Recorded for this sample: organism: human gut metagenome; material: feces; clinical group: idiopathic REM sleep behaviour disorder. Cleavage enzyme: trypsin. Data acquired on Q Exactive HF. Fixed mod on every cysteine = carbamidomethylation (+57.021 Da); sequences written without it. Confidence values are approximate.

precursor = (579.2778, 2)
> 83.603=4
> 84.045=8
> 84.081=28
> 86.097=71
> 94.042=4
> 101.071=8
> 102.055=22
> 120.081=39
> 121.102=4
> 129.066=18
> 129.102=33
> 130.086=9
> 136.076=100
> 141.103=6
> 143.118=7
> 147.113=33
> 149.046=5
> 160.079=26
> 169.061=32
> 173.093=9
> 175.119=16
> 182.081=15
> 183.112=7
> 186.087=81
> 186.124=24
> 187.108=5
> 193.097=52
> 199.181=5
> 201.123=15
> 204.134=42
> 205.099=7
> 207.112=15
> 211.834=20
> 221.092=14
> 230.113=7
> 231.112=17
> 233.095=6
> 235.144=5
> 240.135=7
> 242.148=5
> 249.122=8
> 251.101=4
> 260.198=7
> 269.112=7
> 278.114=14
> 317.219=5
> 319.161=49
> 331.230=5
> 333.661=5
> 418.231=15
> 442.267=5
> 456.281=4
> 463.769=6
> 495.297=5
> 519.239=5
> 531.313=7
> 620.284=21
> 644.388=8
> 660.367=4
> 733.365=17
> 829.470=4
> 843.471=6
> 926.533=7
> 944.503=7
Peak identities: 147.11 [y1], 204.13 [y2], 319.16 [y3], 519.24 [y5], 620.28 [y6], 733.37 [y7], 221.09 [b2], 278.11 [b3], 129.10 [y1-H2O], 130.09 [y1-NH3], 186.12 [y2-H2O], 187.11 [y2-NH3], 193.10 [a2], 173.09 [internal-TA], 84.05 [imm E-H2O], 84.08 [imm K-NH3], 86.10 [imm L/I], 102.06 [imm E], 120.08 [imm F], 136.08 [imm Y]
First choice: GYGFITAEDGK (prob. 99%)
Modifications: none
Calculated monoisotopic mass: 1156.5401 Da
Error: +0.9 ppm
Matched intensity: 56%
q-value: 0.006
Residues whose order the peaks leave open: G1-Y2, A7-E8